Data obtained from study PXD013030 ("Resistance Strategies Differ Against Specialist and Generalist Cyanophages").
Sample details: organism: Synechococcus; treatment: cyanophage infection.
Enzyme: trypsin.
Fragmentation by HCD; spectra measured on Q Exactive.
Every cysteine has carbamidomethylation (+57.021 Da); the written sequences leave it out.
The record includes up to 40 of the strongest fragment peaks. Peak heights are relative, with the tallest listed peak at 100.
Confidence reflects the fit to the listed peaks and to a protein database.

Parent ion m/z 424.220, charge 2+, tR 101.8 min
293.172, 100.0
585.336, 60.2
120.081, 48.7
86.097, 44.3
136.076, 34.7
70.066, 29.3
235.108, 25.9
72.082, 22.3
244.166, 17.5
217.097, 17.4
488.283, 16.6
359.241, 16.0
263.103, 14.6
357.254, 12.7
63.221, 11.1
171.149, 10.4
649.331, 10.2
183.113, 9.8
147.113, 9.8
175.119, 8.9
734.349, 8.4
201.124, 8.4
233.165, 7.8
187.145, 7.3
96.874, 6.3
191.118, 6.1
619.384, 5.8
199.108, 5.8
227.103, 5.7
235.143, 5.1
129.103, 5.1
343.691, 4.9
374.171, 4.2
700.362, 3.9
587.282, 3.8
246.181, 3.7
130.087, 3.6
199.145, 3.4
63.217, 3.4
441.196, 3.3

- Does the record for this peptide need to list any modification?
  No, there is none to report.

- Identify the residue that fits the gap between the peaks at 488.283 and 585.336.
  Subtraction gives 97.053, which matches the residue mass of proline (P) (97.053).

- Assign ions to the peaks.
  y1+ +R: 175.12
y3+ +AI: 359.24
y4+ +E: 488.28
y5+ +P: 585.34
y5++: 293.17
y6+ +D: 700.36
b2+ +FD: 263.10
a2+: 235.11
internal PE-CO: 199.11
internal PE: 227.10
immonium P: 70.07
immonium L/I: 86.10
immonium F: 120.08

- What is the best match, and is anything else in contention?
  FDPEAIR
Estimated confidence: 0.99
Next best: none found

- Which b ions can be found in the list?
  b2.

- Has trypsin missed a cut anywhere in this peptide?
  Missed cleavages: none.

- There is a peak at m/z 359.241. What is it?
  m/z: 359.241 | Ion: y3+ | Description: the last 3 residues (AIR), charge 1+